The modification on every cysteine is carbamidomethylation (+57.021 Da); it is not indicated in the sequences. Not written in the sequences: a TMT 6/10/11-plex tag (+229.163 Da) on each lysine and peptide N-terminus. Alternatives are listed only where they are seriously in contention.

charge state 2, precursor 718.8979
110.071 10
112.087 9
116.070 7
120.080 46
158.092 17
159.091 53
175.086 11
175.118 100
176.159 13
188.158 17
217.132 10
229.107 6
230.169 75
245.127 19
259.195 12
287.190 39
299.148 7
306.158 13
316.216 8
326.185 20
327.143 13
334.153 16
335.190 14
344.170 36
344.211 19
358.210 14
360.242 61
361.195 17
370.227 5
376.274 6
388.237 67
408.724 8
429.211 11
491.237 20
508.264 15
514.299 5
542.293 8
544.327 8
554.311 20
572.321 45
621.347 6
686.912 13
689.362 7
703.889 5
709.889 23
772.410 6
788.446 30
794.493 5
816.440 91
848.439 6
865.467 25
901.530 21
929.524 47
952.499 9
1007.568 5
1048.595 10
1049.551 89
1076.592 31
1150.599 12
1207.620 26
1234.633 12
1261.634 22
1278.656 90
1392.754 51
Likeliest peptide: GTPSPFIFWR (prob. 0.99)
PTMs: only the fixed ones
Calculated monoisotopic mass: 1435.7815 Da
Precursor mass error: -0.2 ppm
Intensity explained: 74%
Backbone bonds with an ion: 8 of 9
Fragment annotation: 112.087: immonium R-NH3, 120.080: immonium F, 158.092: y1-NH3, 159.091: immonium W, 175.118: y1, 217.132: int(PF-CO), 230.169: cleaved tag, 245.127: int(PF), 259.195: a1, 287.190: b1, 306.158: int(FW-CO), 334.153: int(FW), 344.170: y2-NH3, 358.210: int(PFI), 360.242: a2, 361.195: y2, 370.227: b2-H2O, 388.237: b2, 429.211: int(PSPF), 491.237: y3-NH3, 508.264: y3, 542.293: int(PSPFI), 544.327: a4, 554.311: b4-H2O, 572.321: b4, 621.347: y4, 689.362: int(PSPFIF), 709.889: precursor-H2O^2, 788.446: a6, 816.440: b6, 848.439: y6-NH3, 865.467: y6, 901.530: a7, 929.524: b7, 952.499: y7, 1048.595: a8, 1049.551: y8, 1076.592: b8, 1150.599: y9

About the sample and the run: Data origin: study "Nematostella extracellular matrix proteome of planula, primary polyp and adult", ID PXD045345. Sample from Nematostella vectensis. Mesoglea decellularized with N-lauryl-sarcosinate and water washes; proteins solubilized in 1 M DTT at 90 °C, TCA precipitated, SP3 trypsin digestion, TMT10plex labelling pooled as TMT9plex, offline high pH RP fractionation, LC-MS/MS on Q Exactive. Recorded for this sample: material: decellularized mesoglea (extracellular matrix). Protease: trypsin. For these measurements the instrument was Q Exactive.